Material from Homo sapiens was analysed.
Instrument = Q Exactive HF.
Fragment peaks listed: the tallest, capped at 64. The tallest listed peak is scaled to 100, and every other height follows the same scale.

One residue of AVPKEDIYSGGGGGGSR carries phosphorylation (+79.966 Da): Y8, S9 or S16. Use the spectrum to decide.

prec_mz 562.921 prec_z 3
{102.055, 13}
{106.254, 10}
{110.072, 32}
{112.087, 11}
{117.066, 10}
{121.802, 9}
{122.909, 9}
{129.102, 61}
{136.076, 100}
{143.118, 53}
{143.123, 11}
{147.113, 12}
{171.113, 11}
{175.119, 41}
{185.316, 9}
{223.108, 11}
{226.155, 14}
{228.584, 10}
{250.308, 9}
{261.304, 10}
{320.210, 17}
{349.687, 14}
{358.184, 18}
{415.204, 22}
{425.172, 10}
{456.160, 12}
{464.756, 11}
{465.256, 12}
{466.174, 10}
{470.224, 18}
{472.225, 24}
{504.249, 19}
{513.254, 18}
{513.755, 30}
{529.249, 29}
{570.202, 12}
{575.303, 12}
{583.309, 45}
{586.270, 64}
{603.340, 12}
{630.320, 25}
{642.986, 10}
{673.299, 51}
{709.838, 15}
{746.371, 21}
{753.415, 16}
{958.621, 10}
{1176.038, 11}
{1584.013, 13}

The modification is placed on S16, which gives AVPKEDIYSGGGGGGS(ph)R. Agreement with y4^2 at 228.584, y4 at 456.160 and y6 at 570.202 is found for S16 but not for S9. The evidence from y4^2 at 228.584, y4 at 456.160 and y6 at 570.202 fits S16 and not Y8.

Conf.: 0.99
Ions assigned: 175.12 y1, 456.16 y4, 228.58 y4^2, 570.20 y6, 171.11 b2, 753.42 b7, 358.18 y4-H3PO4, 415.20 y5-H3PO4, 472.23 y6-H3PO4, 529.25 y7-H3PO4, 586.27 y8-H3PO4, 709.84 y15-H3PO4^2, 143.12 a2, 226.16 internal-PK, 470.22 internal-PKED, 583.31 internal-PKEDI, 746.37 internal-PKEDIY, 102.06 imm(E), 112.09 imm(R-NH3), 136.08 imm(Y)